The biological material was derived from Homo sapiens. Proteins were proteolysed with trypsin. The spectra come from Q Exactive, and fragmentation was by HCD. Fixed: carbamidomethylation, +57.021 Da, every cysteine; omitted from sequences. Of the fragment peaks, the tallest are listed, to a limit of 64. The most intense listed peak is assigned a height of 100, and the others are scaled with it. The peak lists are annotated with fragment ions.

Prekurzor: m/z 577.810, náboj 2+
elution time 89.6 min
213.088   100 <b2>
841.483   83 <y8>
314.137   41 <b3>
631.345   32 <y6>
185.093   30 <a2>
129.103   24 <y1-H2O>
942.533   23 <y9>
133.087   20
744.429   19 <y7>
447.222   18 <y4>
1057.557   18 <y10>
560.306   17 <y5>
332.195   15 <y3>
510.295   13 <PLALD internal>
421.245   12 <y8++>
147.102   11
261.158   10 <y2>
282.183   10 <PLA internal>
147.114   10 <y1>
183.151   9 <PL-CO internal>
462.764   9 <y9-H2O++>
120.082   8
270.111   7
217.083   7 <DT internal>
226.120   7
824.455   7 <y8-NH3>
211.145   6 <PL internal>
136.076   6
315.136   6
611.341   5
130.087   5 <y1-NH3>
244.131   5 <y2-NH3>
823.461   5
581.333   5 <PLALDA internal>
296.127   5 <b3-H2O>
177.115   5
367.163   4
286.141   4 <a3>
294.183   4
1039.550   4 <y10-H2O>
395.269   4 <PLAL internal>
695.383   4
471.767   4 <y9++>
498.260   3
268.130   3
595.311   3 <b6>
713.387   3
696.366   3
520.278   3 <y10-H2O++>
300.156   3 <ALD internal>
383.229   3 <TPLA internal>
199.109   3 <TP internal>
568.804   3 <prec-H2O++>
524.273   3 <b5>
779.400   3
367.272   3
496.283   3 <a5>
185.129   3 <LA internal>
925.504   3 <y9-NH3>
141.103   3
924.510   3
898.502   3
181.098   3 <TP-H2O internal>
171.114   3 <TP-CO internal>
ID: PDTPLALDANK
Conf.: confident, 99%
Calculated mass: 1153.5979 Da; Explained intensity: 83%; Backbone bonds with an ion: 10 of 10; Source protein: Interleukin enhancer-binding factor 3 (ILF3, Q12906); Precursor neutral mass: 1153.605 Da; Termini: one end was not made by the enzyme